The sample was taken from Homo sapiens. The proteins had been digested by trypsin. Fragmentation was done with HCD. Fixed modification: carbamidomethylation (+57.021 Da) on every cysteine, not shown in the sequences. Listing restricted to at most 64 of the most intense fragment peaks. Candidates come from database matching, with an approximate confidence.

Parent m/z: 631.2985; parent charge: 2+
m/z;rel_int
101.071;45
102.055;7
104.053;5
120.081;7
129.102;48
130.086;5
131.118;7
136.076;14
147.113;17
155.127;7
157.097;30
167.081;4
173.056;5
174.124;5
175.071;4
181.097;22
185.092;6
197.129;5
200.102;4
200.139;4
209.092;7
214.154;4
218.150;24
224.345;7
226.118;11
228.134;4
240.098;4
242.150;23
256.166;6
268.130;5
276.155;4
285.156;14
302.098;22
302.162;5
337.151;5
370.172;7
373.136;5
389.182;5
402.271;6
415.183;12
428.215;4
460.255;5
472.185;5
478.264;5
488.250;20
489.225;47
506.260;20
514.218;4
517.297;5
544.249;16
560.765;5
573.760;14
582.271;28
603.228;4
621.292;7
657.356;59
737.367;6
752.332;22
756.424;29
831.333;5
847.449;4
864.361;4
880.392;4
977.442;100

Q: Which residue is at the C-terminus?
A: Lysine [K].

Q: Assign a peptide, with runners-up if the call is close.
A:
- (carb)-IQPQMDMVEK [near certain]

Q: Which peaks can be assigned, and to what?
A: immonium Q 101.071 | immonium E 102.055 | immonium M 104.053 | a(1)+ 129.102 | y(1)-NH3+ 130.086 | y(1)+ 147.113 | b(1)+ 157.097 | int QP 226.118 | b(2)-NH3+ 268.130 | y(2)+ 276.155 | b(2)+ 285.156 | int PQMD 472.185 | y(4)-H2O+ 488.250 | y(8)++ 489.225 | y(4)+ 506.260 | y(9)-H2O++ 544.249 | int PQMDM 603.228 | y(5)+ 621.292 | y(6)+ 752.332 | y(7)+ 880.392 | y(8)+ 977.442

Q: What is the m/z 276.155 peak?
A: Peak at m/z 276.155, assigned y(2)+: the last 2 residues (EK), charge 1+.

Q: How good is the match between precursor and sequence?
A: The theoretical value, m/z 631.2994, yields a relative error of -1.4 ppm.

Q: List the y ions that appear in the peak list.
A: y1, y2, y4, y5, y6, y7 and y8.